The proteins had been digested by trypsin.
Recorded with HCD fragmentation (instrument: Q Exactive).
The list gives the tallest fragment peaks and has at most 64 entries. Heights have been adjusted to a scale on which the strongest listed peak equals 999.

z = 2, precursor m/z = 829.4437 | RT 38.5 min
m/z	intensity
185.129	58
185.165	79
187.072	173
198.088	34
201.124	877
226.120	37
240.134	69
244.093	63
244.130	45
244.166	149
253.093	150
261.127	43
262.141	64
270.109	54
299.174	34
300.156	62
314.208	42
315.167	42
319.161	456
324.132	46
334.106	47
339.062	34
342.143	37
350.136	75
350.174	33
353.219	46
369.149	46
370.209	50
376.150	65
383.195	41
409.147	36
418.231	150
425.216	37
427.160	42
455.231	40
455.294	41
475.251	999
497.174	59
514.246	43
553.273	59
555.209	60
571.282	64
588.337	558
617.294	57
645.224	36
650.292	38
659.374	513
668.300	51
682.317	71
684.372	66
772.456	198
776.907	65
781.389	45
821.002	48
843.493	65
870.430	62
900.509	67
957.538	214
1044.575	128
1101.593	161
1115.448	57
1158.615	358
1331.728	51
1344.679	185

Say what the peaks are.
  262.14 y2 +DK
  319.16 y3 +G
  418.23 y4 +V
  475.25 y5 +G
  588.34 y6 +I
  659.37 y7 +A
  772.46 y8 +L
  843.49 y9 +A
  900.51 y10 +G
  957.54 y11 +G
  1044.58 y12 +S
  1101.59 y13 +G
  1158.62 y14 +G
  1344.68 y16 +GE
  201.12 b2 +TV
  314.21 b3 +I
  244.13 y2-H2O
  353.22 b4-H2O
  185.13 int(AL)
  187.07 int(GE)
  244.09 int(GEG)
  299.17 int(GGAL)
  300.16 int(IGE)

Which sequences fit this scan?
TVIGEGGSGGALAIGVGDK
Probability correct: 99%
Next best: none

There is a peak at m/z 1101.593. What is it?
m/z 1101.593: y13, the last 13 residues (GSGGALAIGVGDK), charge 1+.